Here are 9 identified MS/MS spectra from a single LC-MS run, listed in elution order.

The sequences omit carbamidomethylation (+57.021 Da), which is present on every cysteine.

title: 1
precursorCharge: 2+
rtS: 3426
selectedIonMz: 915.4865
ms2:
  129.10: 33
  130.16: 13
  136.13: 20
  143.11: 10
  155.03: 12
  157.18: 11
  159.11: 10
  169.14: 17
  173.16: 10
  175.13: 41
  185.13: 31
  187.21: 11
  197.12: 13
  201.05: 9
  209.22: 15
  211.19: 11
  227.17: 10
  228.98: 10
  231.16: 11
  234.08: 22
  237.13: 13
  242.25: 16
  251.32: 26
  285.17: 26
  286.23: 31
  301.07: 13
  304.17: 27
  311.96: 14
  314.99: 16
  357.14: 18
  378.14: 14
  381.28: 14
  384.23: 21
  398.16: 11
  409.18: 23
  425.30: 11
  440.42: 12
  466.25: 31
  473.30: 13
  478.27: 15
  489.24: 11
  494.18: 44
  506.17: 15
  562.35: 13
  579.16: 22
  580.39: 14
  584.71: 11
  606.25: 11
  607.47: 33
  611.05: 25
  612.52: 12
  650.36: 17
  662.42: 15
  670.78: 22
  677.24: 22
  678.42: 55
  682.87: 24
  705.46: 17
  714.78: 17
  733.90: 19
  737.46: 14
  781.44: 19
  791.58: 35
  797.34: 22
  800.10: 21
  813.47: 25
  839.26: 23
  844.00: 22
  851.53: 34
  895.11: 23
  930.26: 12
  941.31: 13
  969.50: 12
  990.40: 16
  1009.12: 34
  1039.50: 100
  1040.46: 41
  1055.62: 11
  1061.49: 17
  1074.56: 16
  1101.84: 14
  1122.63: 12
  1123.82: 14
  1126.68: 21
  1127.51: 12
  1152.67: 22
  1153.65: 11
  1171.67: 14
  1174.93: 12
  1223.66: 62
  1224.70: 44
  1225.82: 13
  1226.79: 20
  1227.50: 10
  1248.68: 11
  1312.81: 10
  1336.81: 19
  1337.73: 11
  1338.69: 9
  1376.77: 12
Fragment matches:
175.13: y_1+ +R
409.18: y_3+ +HP
813.47: y_7+
1039.50: y_9+ +PE
1152.67: y_10+ +L
1223.66: y_11+ +A
612.52: y_11++
1336.81: y_12+ +L
737.46: y_13++ +H
286.23: b_3+ +IGD
357.14: b_4+ +A
494.18: b_5+ +H
607.47: b_6+ +L
678.42: b_7+ +A
791.58: b_8+ +L
1074.56: b_11+ +PEG
157.18: y_1-H2O+
143.11: a_2+
466.25: a_5+
650.36: a_7+
1040.46: y_9+ iso1
1153.65: y_10+ iso1
1224.70: y_11+ iso1
1337.73: y_12+ iso1
Possible sequences:
1) IGDAHLALPEGFTVHPR: near certain
Formula: C83H128N24O23 | Explained intensity: 37% | Species: Mycolicibacterium smegmatis

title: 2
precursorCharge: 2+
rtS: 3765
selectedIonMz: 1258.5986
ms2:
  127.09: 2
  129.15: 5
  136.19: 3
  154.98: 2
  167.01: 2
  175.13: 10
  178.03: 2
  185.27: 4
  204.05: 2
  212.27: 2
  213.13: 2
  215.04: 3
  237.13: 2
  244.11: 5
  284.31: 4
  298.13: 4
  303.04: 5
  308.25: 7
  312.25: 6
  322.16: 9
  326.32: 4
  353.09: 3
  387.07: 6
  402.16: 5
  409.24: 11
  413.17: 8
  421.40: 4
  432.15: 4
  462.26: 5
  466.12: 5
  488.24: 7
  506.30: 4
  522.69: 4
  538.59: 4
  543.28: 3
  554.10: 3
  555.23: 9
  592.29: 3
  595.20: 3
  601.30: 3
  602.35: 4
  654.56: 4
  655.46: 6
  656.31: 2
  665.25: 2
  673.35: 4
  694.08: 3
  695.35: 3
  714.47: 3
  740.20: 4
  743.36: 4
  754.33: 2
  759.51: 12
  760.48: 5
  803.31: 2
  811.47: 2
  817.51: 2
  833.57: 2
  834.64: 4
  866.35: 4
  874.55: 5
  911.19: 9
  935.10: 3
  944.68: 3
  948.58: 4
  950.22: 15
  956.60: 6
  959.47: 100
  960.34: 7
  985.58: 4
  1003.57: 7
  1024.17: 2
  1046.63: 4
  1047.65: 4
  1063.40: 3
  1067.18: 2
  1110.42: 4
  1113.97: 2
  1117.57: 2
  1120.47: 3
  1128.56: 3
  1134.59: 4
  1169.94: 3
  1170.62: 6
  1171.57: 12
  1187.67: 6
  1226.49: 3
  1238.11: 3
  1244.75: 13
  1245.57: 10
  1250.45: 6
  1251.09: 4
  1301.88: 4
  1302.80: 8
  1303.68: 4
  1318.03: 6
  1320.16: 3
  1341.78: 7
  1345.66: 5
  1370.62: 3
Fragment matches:
175.13: y_1+ +R
601.30: y_5+
759.51: y_7+ +GT
874.55: y_8+ +D
1003.57: y_9+ +E
1187.67: y_11+ +PS
1244.75: y_12+ +G
1345.66: y_13+ +T
959.47: y_18++
1171.57: b_11+
1170.62: y_11-NH3+
950.22: y_18-H2O++
136.19: imm. Y
760.48: y_7+ iso1
1245.57: y_12+ iso1
Possible sequences:
1) GIDNEAPPLTYTGPSEDGTAQVQR: very likely
Formula: C106H166N30O41 | Explained intensity: 38% | Species: Mycolicibacterium smegmatis

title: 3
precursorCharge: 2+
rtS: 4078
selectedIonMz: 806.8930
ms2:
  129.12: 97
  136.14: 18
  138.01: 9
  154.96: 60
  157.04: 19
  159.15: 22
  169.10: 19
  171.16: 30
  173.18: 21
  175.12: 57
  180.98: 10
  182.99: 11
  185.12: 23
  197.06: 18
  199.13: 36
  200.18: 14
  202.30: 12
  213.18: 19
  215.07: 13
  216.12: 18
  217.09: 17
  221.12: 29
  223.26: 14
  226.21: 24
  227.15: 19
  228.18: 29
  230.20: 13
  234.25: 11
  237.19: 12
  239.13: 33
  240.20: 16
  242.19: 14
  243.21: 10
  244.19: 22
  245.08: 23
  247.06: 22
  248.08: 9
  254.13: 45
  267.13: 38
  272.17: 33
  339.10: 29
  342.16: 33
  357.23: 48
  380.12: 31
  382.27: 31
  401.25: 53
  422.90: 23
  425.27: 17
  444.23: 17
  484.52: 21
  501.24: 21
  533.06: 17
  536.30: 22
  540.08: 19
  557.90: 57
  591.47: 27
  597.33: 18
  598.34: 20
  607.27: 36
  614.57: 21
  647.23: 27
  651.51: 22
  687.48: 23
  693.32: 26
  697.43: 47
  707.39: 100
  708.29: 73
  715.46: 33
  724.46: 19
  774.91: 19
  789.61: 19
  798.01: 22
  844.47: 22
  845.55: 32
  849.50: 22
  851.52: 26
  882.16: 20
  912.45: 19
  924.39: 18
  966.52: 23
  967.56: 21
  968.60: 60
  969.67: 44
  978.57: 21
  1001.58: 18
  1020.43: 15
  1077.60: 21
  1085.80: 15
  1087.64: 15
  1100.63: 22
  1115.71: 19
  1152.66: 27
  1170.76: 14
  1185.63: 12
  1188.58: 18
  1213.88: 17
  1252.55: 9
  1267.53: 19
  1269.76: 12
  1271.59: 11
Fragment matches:
175.12: y_1+ +R
401.25: y_3+ +LL
651.51: y_5+ +HI
851.52: y_7+ +AE
966.52: y_8+ +D
1152.66: y_9+ +W
1267.53: y_10+ +D
199.13: b_2+ +TP
647.23: b_5+ +M[+15.9949]DW
157.04: y_1-H2O+
180.98: b_2-H2O+
171.16: a_2+
798.01: p-H2O++
159.15: imm. W
Possible sequences:
1) TPM[+15.9949]DWDAEHILLR: very likely
Formula: C71H109N19O22S | Explained intensity: 15% | Species: Mycolicibacterium smegmatis

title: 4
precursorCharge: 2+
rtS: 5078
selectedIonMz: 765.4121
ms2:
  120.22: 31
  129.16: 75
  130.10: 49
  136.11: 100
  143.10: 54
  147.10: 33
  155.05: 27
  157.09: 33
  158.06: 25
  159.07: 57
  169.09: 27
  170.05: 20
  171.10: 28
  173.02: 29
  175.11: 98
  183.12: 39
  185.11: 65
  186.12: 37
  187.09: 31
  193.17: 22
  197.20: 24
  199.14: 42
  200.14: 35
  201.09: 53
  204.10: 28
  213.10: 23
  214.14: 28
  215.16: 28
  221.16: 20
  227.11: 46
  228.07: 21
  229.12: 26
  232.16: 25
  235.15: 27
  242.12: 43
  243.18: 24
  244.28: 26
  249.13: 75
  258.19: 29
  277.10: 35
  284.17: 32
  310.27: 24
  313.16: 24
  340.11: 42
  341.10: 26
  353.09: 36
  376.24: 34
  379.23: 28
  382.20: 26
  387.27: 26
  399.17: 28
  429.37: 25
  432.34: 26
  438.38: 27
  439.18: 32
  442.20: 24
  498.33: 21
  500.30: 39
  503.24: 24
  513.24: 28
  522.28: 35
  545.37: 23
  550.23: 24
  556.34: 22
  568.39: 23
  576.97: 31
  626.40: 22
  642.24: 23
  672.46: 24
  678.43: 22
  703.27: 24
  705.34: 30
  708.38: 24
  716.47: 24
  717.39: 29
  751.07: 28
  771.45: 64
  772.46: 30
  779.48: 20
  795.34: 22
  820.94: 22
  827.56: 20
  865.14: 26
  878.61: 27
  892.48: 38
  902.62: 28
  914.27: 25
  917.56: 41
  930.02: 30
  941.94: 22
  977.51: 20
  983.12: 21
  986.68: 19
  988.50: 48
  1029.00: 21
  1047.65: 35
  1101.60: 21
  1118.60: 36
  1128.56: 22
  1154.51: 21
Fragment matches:
175.11: y_1+ +R
232.16: y_2+ +G
376.24: y_4+ +SG
717.39: y_7+ +DIL
917.56: y_9+ +TV
988.50: y_10+ +A
1101.60: y_11+ +L
185.11: b_2+ +LA
429.37: b_4+ +ED
1154.51: b_11+
214.14: y_2-H2O+
795.34: b_8-H2O+
157.09: a_2+ or y_1-H2O+
Possible sequences:
1) LAEDLATVDILSGGR: very likely
Formula: C65H112N18O24 | Explained intensity: 15%

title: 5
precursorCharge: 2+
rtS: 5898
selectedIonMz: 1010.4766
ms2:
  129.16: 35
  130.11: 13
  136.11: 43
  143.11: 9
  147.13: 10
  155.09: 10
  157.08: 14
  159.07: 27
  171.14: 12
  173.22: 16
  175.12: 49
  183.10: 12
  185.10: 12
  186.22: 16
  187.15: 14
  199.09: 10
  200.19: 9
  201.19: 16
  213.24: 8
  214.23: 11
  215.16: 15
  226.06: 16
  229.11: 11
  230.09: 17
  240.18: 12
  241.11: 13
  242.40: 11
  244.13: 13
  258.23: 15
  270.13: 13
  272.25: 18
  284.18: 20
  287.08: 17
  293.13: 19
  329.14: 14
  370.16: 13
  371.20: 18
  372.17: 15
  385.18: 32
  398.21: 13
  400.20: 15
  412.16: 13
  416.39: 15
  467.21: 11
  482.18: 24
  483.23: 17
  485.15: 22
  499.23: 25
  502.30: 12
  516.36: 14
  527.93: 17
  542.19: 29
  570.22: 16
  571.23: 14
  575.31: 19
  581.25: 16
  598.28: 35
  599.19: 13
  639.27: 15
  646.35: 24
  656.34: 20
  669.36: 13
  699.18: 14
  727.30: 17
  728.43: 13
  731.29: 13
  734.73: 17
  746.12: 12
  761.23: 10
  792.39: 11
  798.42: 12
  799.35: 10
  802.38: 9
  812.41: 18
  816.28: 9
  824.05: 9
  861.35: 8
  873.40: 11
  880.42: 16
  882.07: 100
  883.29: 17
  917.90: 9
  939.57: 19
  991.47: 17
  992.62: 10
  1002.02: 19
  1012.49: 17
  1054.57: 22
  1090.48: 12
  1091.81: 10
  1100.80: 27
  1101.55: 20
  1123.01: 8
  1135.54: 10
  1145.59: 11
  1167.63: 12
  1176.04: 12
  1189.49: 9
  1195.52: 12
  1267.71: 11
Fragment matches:
175.12: y_1+ +R
880.42: y_7+
1195.52: y_9+ +WE
598.28: y_9++
882.07: y_14++
939.57: y_15++ +D
143.11: b_2+ +AA
258.23: b_3+ +D
329.14: b_4+ +A
542.19: b_6+ +GR
639.27: b_7+ +P
157.08: y_1-H2O+
240.18: b_3-H2O+
230.09: a_3+
159.07: imm. W
Possible sequences:
1) AADAGRPWWEWAATFER: near certain
Formula: C94H126N26O25 | Explained intensity: 23% | Species: Mycolicibacterium smegmatis

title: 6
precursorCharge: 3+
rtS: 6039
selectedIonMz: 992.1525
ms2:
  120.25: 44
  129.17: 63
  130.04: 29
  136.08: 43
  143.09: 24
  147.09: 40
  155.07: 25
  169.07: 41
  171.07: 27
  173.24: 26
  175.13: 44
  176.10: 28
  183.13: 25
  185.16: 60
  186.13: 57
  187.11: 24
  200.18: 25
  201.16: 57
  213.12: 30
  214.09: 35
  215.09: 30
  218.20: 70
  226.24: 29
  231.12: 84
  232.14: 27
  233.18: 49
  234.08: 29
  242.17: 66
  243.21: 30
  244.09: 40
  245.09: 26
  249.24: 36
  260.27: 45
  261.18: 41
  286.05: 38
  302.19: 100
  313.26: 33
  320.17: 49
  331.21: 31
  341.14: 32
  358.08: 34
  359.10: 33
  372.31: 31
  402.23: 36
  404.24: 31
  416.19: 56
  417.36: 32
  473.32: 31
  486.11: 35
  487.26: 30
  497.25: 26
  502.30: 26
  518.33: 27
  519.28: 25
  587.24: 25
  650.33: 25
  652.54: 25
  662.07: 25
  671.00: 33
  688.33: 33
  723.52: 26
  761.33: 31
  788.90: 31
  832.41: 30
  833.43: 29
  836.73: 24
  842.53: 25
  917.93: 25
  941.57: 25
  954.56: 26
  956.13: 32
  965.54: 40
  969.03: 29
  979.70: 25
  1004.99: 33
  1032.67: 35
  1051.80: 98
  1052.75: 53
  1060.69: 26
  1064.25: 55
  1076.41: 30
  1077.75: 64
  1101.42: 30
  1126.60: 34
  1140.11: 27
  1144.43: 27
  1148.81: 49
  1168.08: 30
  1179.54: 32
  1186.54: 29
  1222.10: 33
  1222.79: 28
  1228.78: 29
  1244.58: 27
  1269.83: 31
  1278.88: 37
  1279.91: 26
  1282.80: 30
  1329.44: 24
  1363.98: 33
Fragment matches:
147.09: y_1+ +K
218.20: y_2+ +A
404.24: y_4+ +SV
761.33: y_7+ +LED
832.41: y_8+ +A
1004.99: y_18++
1278.88: y_24++
1363.98: y_26++ +AV
249.24: b_2+ +FT
320.17: b_3+ +A
1228.78: b_23++
1329.44: b_25++ +DS
200.18: y_2-H2O+
502.30: y_5-NH3+
120.25: imm. F
136.08: imm. Y
Possible sequences:
1) FTAVNFAAGSEQARYDEITAALEDSVAK: very likely
Formula: C130H200N34O46 | Explained intensity: 16% | Species: Mycolicibacterium smegmatis

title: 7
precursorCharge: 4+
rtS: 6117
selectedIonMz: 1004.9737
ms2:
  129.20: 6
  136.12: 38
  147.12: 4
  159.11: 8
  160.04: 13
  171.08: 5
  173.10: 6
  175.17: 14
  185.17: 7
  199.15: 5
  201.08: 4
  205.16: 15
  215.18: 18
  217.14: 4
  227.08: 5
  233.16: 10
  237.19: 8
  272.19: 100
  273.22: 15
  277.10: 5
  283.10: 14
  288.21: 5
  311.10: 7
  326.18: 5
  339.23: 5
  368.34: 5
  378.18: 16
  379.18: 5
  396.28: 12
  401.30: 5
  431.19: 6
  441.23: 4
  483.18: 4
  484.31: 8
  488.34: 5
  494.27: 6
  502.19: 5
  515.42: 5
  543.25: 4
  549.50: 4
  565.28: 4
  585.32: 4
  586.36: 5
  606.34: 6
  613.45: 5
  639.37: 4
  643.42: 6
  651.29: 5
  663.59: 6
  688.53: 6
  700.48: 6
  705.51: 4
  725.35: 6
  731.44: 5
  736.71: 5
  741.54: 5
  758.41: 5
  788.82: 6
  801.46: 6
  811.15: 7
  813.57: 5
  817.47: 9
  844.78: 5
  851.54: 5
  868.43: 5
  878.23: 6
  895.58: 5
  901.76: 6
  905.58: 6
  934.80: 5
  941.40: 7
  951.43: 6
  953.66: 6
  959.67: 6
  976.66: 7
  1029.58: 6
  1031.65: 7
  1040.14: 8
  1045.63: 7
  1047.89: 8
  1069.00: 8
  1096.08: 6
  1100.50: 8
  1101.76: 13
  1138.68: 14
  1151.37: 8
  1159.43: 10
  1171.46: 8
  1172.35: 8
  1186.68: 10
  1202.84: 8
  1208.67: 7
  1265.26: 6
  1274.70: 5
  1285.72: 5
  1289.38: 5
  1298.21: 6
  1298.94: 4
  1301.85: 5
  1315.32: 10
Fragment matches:
175.17: y_1+ +R
272.19: y_2+ +P
484.31: y_4+ +PD
613.45: y_5+ +E
817.47: y_7+ +GF
1029.58: y_9+ +PD
1100.50: y_10+ +A
1171.46: y_11+ +A
1138.68: y_23++
1101.76: y_33+++
233.16: b_2+ +MT
396.28: b_3+ +Y
543.25: b_4+ +F
215.18: b_2-H2O+
378.18: b_3-H2O+
205.16: a_2+
136.12: imm. Y
379.18: b_3-H2O+ iso1
Possible sequences:
1) MTYFGDGANNMAHSLMLGGVTAGVHVTIAAPDGFEPDPR: very likely
Formula: C175H266N48O55S3 | Explained intensity: 38% | Species: Mycolicibacterium smegmatis

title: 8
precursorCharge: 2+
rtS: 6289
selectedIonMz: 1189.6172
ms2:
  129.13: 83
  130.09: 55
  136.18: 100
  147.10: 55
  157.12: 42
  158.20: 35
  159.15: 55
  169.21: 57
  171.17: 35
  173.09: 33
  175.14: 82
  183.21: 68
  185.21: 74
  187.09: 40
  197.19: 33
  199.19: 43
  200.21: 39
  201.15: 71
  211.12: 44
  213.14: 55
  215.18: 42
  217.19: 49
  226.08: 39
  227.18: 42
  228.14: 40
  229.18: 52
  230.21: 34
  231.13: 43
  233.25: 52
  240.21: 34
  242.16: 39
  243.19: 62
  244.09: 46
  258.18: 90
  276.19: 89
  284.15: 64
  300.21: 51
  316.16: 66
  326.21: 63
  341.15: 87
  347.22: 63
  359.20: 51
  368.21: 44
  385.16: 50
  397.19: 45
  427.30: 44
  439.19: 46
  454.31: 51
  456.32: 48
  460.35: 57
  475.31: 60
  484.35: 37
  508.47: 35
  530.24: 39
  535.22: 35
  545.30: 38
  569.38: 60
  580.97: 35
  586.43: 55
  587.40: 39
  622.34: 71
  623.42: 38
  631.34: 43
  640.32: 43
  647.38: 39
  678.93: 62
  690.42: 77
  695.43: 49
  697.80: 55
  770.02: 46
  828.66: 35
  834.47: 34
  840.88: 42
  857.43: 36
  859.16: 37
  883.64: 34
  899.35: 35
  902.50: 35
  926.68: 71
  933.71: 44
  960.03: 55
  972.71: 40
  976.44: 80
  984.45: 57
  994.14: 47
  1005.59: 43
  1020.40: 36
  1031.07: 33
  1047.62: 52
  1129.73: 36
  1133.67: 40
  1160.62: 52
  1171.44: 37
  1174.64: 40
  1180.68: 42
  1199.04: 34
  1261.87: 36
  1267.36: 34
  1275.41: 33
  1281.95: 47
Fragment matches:
147.10: y_1+ +K
276.19: y_2+ +E
347.22: y_3+ +A
460.35: y_4+ +L
690.42: y_6+ +TE
647.38: b_5+
976.44: b_8+ +VMV
1047.62: b_9+ +A
1160.62: b_10+ +L
129.13: y_1-H2O+
530.24: b_4-H2O+
1180.68: p-H2O++
Possible sequences:
1) FEDRVVMVALTLAAGDTELAEK: near certain
Formula: C104H172N26O35S | Explained intensity: 15% | Species: Mycolicibacterium smegmatis

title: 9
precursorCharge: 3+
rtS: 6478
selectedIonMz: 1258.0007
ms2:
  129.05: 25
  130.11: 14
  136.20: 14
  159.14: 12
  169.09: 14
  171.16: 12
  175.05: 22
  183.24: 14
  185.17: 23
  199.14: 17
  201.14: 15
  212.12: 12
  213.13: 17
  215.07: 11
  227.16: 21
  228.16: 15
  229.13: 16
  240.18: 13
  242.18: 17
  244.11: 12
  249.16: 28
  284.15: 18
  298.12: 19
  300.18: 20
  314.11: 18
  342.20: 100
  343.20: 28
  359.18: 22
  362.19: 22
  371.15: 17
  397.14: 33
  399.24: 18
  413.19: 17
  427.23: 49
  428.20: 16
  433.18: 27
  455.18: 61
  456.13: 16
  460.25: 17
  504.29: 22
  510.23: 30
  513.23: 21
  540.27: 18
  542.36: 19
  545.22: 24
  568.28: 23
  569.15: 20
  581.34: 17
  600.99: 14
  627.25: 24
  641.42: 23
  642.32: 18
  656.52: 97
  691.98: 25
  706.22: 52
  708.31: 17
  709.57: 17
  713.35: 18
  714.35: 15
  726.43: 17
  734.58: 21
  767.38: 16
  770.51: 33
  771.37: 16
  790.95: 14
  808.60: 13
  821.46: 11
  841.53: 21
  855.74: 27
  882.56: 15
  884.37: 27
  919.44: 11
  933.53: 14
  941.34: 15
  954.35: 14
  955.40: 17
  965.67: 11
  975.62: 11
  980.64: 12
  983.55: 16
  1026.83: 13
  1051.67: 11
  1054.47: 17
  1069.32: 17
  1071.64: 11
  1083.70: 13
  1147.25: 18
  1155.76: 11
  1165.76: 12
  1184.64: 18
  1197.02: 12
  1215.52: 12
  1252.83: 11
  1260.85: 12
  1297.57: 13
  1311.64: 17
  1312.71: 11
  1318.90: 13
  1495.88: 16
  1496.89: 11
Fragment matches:
713.35: y_6+
770.51: y_7+ +G
841.53: y_8+ +A
1083.70: y_10+ +EL
542.36: y_10++
1184.64: y_11+ +T
1495.88: y_14+ +PTL
249.16: b_2+ +[-17.0265]-QH
362.19: b_3+ +I
433.18: b_4+ +A
504.29: b_5+ +A
884.37: b_9+
1311.64: b_13+
656.52: b_13++
706.22: b_14++ +V
790.95: b_16++ +LG
244.11: y_2-NH3+
983.55: b_10+ or y_18++
771.37: y_7+ iso1
1312.71: b_13+ iso1
1496.89: y_14+ iso1
Possible sequences:
1) [-17.0265]-QHIAAGADHVSIQVLGEPEDLIPTLTELAGPLELKN: near certain
Formula: C168H271N43O55 | Explained intensity: 26% | Species: Mycolicibacterium smegmatis

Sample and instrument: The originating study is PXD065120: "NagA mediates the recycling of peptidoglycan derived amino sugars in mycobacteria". Species: Mycolicibacterium smegmatis. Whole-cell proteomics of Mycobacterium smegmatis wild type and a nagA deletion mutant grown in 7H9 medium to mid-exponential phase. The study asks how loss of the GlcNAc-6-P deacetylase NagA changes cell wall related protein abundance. The sample: material: whole cells; medium: Middlebrook 7H9; time: mid-exponential phase (OD600 0.8); genotype: wild type. The protein sample was treated with trypsin for digestion. What were the spectra measured on? Orbitrap Fusion. Fragment m/z values are accurate only to about 0.5.